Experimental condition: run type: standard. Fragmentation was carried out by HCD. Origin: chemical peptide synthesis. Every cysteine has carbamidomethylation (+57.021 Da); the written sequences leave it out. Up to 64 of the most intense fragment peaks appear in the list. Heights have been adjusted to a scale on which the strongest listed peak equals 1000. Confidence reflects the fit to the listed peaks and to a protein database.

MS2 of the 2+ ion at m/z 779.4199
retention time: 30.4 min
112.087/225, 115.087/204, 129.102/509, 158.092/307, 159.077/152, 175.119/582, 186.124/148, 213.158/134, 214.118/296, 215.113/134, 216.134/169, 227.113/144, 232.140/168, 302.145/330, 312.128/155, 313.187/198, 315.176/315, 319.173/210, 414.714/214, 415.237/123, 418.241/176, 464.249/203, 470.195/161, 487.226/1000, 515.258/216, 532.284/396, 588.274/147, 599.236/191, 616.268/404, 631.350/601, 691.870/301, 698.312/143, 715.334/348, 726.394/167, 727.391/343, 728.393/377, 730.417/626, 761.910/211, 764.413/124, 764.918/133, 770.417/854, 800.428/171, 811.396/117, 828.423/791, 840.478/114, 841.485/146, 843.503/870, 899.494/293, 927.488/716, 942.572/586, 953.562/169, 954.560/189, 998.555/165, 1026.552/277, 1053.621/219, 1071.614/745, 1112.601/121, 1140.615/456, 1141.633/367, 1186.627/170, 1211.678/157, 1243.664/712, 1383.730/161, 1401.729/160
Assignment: ASRGDEVLVVNVSGR [99%]
Mods: none
Monoisotopic mass: 1556.8271 Da
Precursor error: -1.2 ppm
Matched intensity: 74%
Cleavages seen: 12 of 14
Assignments:
487.226  b5+
843.503  y8+
770.417  prec-H2O++
828.423  b8+
1071.614  y10+
927.488  b9+
1243.664  y12+
730.417  y7+
631.350  y6+
942.572  y9+
175.119  y1+
616.268  b6+
532.284  y5+
715.334  b7+
302.145  y3-NH3+
315.176  b3+
158.092  y1-NH3+
691.870  y13-NH3++
214.118  int(VN)
899.494  a9+
1026.552  b10+
112.087  immonium R-NH3
515.258  y5-NH3+
414.714  b8++
319.173  y3+
464.249  b9++
313.187  int(VVN)
599.236  b6-NH3+
418.241  y4+
800.428  a8+
232.140  y2+
1383.730  b14+
470.195  b5-NH3+
159.077  b2+
186.124  int(VN-CO)
588.274  a6+
698.312  b7-NH3+
213.158  int(VL)
215.113  y2-NH3+
811.396  b8-NH3+